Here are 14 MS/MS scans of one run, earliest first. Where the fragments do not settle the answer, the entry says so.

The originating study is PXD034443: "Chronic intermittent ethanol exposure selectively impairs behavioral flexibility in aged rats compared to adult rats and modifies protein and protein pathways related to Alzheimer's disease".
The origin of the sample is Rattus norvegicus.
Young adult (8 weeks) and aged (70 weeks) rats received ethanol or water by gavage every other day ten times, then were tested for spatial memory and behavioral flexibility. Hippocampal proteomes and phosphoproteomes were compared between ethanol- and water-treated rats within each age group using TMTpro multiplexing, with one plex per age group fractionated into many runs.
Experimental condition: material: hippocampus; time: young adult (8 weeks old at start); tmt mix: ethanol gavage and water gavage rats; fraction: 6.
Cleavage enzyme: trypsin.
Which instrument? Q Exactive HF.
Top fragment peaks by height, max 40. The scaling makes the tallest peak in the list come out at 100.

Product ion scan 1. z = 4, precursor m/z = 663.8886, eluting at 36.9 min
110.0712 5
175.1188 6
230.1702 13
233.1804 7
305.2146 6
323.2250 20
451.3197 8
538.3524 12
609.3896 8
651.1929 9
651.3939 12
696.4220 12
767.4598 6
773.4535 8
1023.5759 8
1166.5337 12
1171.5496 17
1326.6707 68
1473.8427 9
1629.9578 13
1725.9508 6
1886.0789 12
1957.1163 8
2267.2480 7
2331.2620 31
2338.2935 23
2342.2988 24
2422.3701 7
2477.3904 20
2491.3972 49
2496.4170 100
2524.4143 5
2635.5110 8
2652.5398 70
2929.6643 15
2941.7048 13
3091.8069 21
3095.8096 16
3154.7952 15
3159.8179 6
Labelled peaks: y1 = 451.3197; y2 = 538.3524; y3 = 609.3896; y4 = 696.4220; y5 = 767.4598; y8 = 1023.5759; b6 = 1629.9578; b9 = 1886.0789; b10 = 1957.1163; precursor = 2652.5398; whole tag = 305.2146
Proposed sequence: [+304.2071]-DK[+304.2071]ETK[+304.2071]N[+0.9840]AANASASK[+304.2071] (good, 85%)
Chemical formula: C89[13C]28H198N22[15N]8O37; Mass error: +0.6 ppm; Intensity explained: 23%; Cleavages seen: 6 of 13; Neutral mass: 2651.525 Da

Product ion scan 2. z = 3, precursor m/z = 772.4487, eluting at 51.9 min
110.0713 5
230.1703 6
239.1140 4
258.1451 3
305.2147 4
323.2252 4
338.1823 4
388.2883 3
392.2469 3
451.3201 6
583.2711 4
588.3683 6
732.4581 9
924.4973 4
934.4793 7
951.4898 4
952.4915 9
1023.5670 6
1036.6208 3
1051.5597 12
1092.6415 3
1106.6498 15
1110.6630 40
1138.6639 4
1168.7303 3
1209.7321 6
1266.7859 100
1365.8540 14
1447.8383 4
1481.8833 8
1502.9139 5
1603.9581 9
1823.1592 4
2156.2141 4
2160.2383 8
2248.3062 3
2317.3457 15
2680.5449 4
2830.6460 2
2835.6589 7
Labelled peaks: y1 = 451.3201; y6 = 1168.7303; b3 = 258.1451; b9 = 951.4898; y16-H2O++ = 1092.6415; b6-NH3 = 583.2711; b9-NH3 = 934.4793; b16-NH3++ = 924.4973; imm H = 110.0713; whole tag = 305.2147
Proposed sequence: IGSLDNITHVPGGGNK[+304.2071]K[+304.2071] (good, 85%)
Chemical formula: C89[13C]14H173N25[15N]4O30; Mass error: -0.5 ppm; Intensity explained: 12%; Cleavages seen: 4 of 16; Neutral mass: 2314.324 Da

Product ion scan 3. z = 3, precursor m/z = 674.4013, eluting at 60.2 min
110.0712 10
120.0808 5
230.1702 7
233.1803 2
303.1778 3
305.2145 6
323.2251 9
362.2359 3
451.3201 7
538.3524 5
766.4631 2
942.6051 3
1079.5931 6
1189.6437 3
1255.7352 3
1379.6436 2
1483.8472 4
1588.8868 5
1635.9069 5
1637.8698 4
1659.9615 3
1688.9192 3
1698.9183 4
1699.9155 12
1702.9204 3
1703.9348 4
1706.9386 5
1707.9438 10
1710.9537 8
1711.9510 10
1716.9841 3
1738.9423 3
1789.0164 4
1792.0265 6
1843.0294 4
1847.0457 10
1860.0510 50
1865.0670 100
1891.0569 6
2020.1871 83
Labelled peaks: y1 = 451.3201; y2 = 538.3524; y4 = 766.4631; y7 = 1079.5931; y12 = 1659.9615; b1 = 362.2359; b6 = 942.6051; b9 = 1255.7352; b11 = 1483.8472; whole tag = 305.2145
Proposed sequence: [+304.2071]-GPTLLRPSEVESK[+304.2071] (fair, 75%)
Neutral mass: 2020.182 Da

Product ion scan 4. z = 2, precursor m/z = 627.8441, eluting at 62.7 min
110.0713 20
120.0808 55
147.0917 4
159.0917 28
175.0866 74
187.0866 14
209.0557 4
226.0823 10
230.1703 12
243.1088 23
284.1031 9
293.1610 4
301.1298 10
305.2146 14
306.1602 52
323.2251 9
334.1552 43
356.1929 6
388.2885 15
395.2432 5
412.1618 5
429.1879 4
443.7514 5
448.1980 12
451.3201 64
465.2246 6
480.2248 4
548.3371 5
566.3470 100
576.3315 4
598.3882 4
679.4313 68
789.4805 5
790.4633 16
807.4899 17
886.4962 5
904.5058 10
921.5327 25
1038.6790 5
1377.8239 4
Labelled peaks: y1 = 451.3201; y2 = 566.3470; y3 = 679.4313; y4 = 807.4899; y5 = 921.5327; b2 = 334.1552; b3 = 448.1980; y2-H2O = 548.3371; y4-H2O = 789.4805; y4-NH3 = 790.4633; y4-H2O++ = 395.2432; y5-NH3 = 904.5058; a2 = 306.1602; int NQ = 243.1088; int WN = 301.1298; int NQL = 356.1929; int WNQ = 429.1879; imm F = 120.0808; imm W = 159.0917; whole tag = 305.2146
Proposed sequence: FWNQLDK[+304.2071] (firm, 99%)
Chemical formula: C53[13C]7H88N12[15N]2O15; Mass error: +0.6 ppm; Intensity explained: 72%; Cleavages seen: 5 of 6; Neutral mass: 1253.674 Da

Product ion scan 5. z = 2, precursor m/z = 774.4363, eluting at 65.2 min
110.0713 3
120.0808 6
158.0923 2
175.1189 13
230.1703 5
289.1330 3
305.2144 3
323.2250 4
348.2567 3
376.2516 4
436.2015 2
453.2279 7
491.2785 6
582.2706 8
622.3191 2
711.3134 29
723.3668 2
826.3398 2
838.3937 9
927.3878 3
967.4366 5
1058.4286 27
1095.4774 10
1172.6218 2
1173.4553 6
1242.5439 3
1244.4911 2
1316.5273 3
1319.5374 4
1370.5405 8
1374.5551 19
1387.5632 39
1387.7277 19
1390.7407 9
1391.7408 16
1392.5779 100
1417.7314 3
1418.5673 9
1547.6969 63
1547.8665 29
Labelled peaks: y1 = 175.1189; y11 = 1172.6218; b1 = 376.2516; y1-NH3 = 158.0923; a1 = 348.2567; precursor = 1547.8665; whole tag = 305.2144
Proposed sequence: [+304.2071]-AAAQVAGLNC[+57.0215]LR (speculative, 35%)
Neutral mass: 1546.858 Da

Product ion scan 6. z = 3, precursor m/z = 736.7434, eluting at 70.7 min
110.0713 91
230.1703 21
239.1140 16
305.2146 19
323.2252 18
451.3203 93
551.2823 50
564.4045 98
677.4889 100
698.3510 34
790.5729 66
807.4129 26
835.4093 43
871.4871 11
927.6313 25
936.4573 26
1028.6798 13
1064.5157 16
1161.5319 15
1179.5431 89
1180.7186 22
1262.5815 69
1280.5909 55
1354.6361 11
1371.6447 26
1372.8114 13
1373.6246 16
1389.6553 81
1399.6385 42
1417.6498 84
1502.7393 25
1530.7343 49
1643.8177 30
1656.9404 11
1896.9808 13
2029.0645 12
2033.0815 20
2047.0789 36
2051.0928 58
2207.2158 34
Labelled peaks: y1 = 451.3203; y2 = 564.4045; y3 = 677.4889; y4 = 790.5729; y5 = 927.6313; y6 = 1028.6798; y9 = 1372.8114; y11 = 1656.9404; b2 = 551.2823; b3 = 698.3510; b4 = 835.4093; b5 = 936.4573; b6 = 1064.5157; b7 = 1179.5431; b8 = 1280.5909; b9 = 1417.6498; b10 = 1530.7343; b11 = 1643.8177; b7-H2O = 1161.5319; b8-H2O = 1262.5815; b9-H2O = 1399.6385; a4 = 807.4129; a9 = 1389.6553; a10 = 1502.7393; precursor = 2207.2158; int HT = 239.1140; imm H = 110.0713; whole tag = 305.2146
Proposed sequence: [+304.2071]-MDFHTQDTHLILK[+304.2071] picked at isotope +1 (firm, 99%)
Chemical formula: C87[13C]14H161N21[15N]4O27S; Intensity explained: 83%; Cleavages seen: 11 of 12; Neutral mass: 2207.208 Da (M+1 peak)

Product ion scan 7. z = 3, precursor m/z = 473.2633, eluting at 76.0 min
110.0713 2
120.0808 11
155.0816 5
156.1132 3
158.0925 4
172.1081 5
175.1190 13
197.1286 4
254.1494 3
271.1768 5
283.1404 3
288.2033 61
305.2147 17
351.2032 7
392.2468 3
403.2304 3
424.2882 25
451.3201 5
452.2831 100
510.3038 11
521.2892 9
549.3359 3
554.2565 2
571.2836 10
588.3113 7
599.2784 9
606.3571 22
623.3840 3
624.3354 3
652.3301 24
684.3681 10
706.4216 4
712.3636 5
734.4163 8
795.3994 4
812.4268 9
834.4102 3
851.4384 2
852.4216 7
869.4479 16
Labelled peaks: y1 = 175.1190; y2 = 288.2033; y3 = 403.2304; y5 = 571.2836; y6 = 684.3681; y7 = 812.4268; y8 = 869.4479; b1 = 452.2831; b2 = 549.3359; b3 = 606.3571; b4 = 734.4163; y1-NH3 = 158.0925; y2-NH3 = 271.1768; y5-NH3 = 554.2565; y7-NH3 = 795.3994; y8-H2O = 851.4384; y8-NH3 = 852.4216; a1 = 424.2882; a4 = 706.4216; int PG = 155.0816; int PGQ = 283.1404; imm F = 120.0808; whole tag = 305.2147
Proposed sequence: [+304.2071]-FPGQLN[-17.0265]ADLR (fair, 70%)
Neutral mass: 1416.768 Da

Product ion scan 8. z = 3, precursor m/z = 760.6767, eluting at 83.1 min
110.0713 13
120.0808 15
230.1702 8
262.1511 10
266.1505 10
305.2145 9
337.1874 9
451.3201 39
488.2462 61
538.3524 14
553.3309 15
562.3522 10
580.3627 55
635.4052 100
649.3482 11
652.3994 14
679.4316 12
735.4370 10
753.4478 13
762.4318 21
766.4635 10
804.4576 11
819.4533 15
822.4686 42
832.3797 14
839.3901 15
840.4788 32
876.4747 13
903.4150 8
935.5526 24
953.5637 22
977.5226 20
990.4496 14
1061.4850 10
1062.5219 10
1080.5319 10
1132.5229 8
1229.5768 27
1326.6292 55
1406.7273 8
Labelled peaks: y1 = 451.3201; y2 = 580.3627; y3 = 679.4316; y4 = 766.4635; y2-H2O = 562.3522; y7-H2O = 1080.5319; imm F = 120.0808; whole tag = 305.2145
Proposed sequence: QEFMDGMTELGC[+57.0215]DSVEK[+304.2071] (good, 90%)
Chemical formula: C88[13C]7H151N21[15N]2O35S3; Mass error: +0.1 ppm; Intensity explained: 20%; Cleavages seen: 4 of 16; Neutral mass: 2279.008 Da

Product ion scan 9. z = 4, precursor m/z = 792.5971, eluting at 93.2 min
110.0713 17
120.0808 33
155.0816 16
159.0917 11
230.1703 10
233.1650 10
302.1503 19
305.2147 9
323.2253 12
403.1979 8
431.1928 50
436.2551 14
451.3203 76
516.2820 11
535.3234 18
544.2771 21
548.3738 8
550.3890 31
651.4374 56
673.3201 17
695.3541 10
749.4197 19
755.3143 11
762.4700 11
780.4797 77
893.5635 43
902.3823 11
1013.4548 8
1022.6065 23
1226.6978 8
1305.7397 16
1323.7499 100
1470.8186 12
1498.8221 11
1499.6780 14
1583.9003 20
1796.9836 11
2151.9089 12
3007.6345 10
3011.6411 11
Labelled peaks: y6 = 755.3143; y7 = 902.3823; y12 = 1499.6780; b1 = 436.2551; b2 = 535.3234; b3 = 695.3541; b6 = 1013.4548; b15 = 2151.9089; imm H = 110.0713; imm F = 120.0808; imm W = 159.0917; whole tag = 305.2147
Proposed sequence: [+304.2071]-MVC[+57.0215]C[+57.0215]SAWSEDHPIC[+57.0215]NLFTC[+57.0215]GFDR picked at isotope +1 (good, 90%)
Chemical formula: C128[13C]7H201N35[15N]2O41S5; Intensity explained: 19%; Cleavages seen: 8 of 22; Neutral mass: 3166.359 Da (M+1 peak)

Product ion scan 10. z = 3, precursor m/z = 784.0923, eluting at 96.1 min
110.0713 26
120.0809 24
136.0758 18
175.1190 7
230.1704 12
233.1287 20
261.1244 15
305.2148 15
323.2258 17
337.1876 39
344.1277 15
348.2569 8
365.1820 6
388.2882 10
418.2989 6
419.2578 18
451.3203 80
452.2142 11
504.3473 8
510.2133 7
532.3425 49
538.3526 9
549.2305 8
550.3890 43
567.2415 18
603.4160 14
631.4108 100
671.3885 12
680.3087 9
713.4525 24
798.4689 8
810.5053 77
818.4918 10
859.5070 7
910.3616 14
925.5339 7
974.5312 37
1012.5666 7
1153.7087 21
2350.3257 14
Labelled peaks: y1 = 451.3203; y2 = 550.3890; y3 = 713.4525; y4 = 810.5053; y5 = 925.5339; y6 = 1012.5666; b1 = 419.2578; b2 = 532.3425; b3 = 631.4108; b5 = 859.5070; b6 = 974.5312; a2 = 504.3473; a3 = 603.4160; int PY-CO = 233.1287; int PY = 261.1244; int PMD = 344.1277; int PN[-17.0265]GL = 365.1820; int PN[-17.0265]GLS = 452.2142; int PN[-17.0265]GLSD = 567.2415; imm Y = 136.0758; whole tag = 305.2148
Proposed sequence: [+304.2071]-NLVPMDPN[-17.0265]GLSDPYVK[+304.2071] (fair, 70%)
Neutral mass: 2349.255 Da

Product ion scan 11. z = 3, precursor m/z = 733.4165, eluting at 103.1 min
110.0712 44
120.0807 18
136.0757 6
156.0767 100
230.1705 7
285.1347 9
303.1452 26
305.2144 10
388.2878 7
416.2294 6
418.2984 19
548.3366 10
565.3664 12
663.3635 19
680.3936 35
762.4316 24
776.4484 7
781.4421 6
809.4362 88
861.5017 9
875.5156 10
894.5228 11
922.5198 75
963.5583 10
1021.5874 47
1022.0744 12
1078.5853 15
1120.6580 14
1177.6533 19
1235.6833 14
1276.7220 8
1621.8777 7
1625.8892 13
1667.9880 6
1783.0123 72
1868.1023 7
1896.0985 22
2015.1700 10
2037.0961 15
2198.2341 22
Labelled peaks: y1 = 156.0767; y2 = 303.1452; y3 = 416.2294; y5 = 963.5583; y6 = 1078.5853; y7 = 1177.6533; y8 = 1276.7220; b1 = 418.2984; b2 = 565.3664; b3 = 680.3936; b4 = 809.4362; b5 = 922.5198; b6 = 1021.5874; b7 = 1120.6580; b8 = 1235.6833; b9 = 1667.9880; b10 = 1783.0123; b11 = 1896.0985; y2-H2O = 285.1347; a4 = 781.4421; a5 = 894.5228; a11 = 1868.1023; precursor = 2198.2341; int DK[+304.2071] = 548.3366; int DK[+304.2071]D = 663.3635; int VDK[+304.2071]D = 762.4316; int DK[+304.2071]DL = 776.4484; imm H = 110.0712; imm F = 120.0807; whole tag = 305.2144
Proposed sequence: [+304.2071]-LFDELVVDK[+304.2071]DLFH (firm, 99%)
Chemical formula: C91[13C]14H162N18[15N]4O28; Mass error: -0.2 ppm; Intensity explained: 89%; Cleavages seen: 12 of 12; Neutral mass: 2197.228 Da

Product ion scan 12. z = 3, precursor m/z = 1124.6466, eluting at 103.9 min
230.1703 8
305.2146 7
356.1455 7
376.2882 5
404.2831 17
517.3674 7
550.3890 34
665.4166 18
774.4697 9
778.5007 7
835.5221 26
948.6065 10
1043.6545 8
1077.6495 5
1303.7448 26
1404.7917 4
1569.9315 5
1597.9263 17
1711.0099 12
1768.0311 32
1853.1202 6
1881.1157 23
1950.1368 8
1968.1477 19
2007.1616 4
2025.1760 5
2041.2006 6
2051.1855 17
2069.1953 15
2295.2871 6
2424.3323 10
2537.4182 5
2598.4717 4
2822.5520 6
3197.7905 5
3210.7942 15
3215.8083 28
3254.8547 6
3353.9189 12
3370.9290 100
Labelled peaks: y2 = 550.3890; y3 = 665.4166; y4 = 778.5007; y5 = 835.5221; y6 = 948.6065; y7 = 1077.6495; y9 = 1303.7448; y10 = 1404.7917; y21 = 2598.4717; b1 = 404.2831; b2 = 517.3674; b4 = 774.4697; b6 = 1043.6545; b11 = 1597.9263; b12 = 1711.0099; b13 = 1768.0311; b14 = 1881.1157; b15 = 1968.1477; b16 = 2069.1953; b18 = 2295.2871; b19 = 2424.3323; b20 = 2537.4182; b23 = 2822.5520; b24 = 3254.8547; b15-H2O = 1950.1368; b16-H2O = 2051.1855; a1 = 376.2882; a11 = 1569.9315; a14 = 1853.1202; a16 = 2041.2006; int PEE = 356.1455; whole tag = 305.2146
Proposed sequence: [+304.2071]-VIQELRPTLNELGISTPEELGLDK[+304.2071]V (firm, 99%)
Chemical formula: C138[13C]14H257N33[15N]4O47; Mass error: -0.9 ppm; Intensity explained: 69%; Cleavages seen: 17 of 24; Neutral mass: 3370.918 Da

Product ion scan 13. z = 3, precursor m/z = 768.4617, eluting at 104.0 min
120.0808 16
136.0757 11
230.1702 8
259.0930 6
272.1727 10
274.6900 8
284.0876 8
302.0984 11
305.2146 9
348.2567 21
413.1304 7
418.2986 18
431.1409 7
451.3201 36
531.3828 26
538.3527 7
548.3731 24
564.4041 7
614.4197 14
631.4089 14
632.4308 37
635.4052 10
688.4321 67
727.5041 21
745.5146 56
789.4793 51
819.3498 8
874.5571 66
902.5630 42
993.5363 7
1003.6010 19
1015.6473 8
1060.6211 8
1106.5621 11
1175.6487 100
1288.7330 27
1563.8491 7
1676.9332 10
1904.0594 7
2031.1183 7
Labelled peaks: y1 = 451.3201; y2 = 548.3731; y2++ = 274.6900; y3 = 631.4089; y4 = 688.4321; y5 = 789.4793; y6 = 902.5630; y7 = 1015.6473; b1 = 418.2986; b2 = 531.3828; b3 = 632.4308; b4 = 745.5146; b5 = 874.5571; b6 = 1003.6010; b7 = 1060.6211; b8 = 1175.6487; b9 = 1288.7330; b3-H2O = 614.4197; b4-H2O = 727.5041; int EE = 259.0930; int EGD-H2O = 284.0876; int EGD = 302.0984; int EEGD = 431.1409; whole tag = 305.2146
Proposed sequence: [+304.2071]-IITLEEGDLILTGT[-18.0106]PK[+304.2071] (good, 90%)
Chemical formula: C93[13C]14H181N19[15N]4O31; Mass error: -0.5 ppm; Intensity explained: 81%; Cleavages seen: 15 of 15; Neutral mass: 2302.363 Da

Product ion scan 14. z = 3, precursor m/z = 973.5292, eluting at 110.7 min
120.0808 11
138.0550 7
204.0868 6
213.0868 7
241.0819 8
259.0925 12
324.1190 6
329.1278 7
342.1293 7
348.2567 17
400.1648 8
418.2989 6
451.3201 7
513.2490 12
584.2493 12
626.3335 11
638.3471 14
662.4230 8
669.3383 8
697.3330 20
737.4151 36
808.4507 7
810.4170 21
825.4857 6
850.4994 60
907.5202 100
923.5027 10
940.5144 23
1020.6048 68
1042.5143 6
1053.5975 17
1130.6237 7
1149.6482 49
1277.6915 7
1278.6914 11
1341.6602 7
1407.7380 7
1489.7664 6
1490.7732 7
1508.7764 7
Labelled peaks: b3 = 638.3471; b4 = 737.4151; b5 = 850.4994; b6 = 907.5202; b7 = 1020.6048; b8 = 1149.6482; b9 = 1278.6914; b10 = 1407.7380; b11 = 1508.7764; b11-H2O = 1490.7732; int EE-H2O = 241.0819; int EE = 259.0925; int PAC[+57.0215] = 329.1278; int PAC[+57.0215]A = 400.1648; int PAC[+57.0215]AL = 513.2490; int PSPAC[+57.0215]A = 584.2493; int PAC[+57.0215]ALL = 626.3335; imm F = 120.0808
Proposed sequence: [+304.2071]-FADVLGLEEETLGSVPSPAC[+57.0215]ALLLL (good, 90%)
Chemical formula: C126[13C]7H217N27[15N]2O41S; Mass error: -0.9 ppm; Intensity explained: 67%; Cleavages seen: 9 of 24; Neutral mass: 2917.566 Da